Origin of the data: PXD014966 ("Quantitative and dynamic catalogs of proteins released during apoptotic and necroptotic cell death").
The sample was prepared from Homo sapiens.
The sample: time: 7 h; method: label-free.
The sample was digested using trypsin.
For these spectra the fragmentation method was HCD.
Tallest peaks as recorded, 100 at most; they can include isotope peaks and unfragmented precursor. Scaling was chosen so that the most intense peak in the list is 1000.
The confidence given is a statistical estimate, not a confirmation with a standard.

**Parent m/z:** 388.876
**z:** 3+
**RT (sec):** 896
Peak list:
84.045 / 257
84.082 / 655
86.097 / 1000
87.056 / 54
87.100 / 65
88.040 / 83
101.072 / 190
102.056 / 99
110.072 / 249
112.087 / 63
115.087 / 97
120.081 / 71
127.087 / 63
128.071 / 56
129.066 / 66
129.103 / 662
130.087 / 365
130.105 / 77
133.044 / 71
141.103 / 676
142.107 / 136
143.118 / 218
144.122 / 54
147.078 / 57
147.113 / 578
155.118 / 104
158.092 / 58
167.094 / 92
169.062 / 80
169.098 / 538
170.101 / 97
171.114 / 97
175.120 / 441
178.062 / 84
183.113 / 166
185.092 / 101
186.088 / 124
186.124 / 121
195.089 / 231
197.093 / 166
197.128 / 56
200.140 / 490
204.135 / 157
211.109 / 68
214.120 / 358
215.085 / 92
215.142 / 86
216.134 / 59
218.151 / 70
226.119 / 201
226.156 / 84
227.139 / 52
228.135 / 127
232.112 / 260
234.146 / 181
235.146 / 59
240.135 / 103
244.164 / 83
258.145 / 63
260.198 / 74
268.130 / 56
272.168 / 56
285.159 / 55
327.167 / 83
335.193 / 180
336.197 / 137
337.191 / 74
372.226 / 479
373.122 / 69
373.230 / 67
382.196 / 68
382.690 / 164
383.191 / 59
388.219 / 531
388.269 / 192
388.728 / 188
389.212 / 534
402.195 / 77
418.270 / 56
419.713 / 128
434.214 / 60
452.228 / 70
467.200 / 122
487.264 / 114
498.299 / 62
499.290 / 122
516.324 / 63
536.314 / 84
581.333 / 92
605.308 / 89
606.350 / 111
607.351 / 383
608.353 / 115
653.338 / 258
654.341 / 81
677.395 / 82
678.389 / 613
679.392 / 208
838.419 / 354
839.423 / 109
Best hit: VNIGQGSHPQK (99%)
Chemical formula: C49H81N17O16 | Bond coverage: 5 of 10 | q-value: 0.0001 | From protein: Filamin-B (FLNB, O75369) | Location: 734-744 | Species: Homo sapiens
Interpreted peaks: 147.113 = y1 +K, 372.226 = y3 +PQ, 653.338 = y6 +GSH, 838.419 = y8 +GQ, 419.713 = y8^2, 214.120 = b2 +VN, 129.103 = y1-H2O, 130.087 = y1-NH3, 258.145 = y2-NH3, 382.196 = y7-H2O^2, 382.690 = y7-NH3^2, 197.093 = b2-NH3, 186.124 = a2, 285.159 = NIG internal, 84.045 = Imm-Q-NH3, 84.082 = Imm-K-NH3, 86.097 = Imm-L/I, 87.056 = Imm-N, 101.072 = Imm-Q, 110.072 = Imm-H, 87.100 = Imm-L/I isotope, 130.105 = y1-H2O isotope, 373.230 = y3 isotope, 383.191 = y7-NH3^2 isotope, 654.341 = y6 isotope, 839.423 = y8 isotope